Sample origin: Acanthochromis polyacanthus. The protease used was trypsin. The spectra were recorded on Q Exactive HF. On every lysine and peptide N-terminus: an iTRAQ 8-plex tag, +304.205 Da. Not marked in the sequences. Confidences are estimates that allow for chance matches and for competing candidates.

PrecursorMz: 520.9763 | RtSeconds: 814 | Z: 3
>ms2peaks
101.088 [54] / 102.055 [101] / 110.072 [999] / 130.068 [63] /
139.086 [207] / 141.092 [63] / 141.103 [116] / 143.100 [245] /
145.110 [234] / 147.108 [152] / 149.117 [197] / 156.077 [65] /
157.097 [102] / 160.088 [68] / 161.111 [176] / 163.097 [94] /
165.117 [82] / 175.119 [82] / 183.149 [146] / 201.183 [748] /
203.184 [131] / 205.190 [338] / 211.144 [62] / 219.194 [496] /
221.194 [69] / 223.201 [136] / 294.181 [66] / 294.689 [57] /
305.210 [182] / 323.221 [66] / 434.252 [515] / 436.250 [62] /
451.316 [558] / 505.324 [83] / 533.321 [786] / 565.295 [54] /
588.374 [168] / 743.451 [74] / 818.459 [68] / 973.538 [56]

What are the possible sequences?
1. EVPITEHK	99%

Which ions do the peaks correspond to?
451.316: y1; 588.374: y2; 294.689: y2++; 818.459: y4; 434.252: b1; 533.321: b2; 743.451: b4; 973.538: b6; 505.324: a2; 183.149: internal PI-CO; 211.144: internal PI; 102.055: E immonium; 110.072: H immonium; 305.210: cleaved tag

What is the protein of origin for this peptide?
Sodium/potassium-transporting ATPase subunit alpha (A0A3Q1FJW8), residues 37 to 44 (shared; other genes: 1).

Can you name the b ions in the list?
b1, b2, b4 and b6.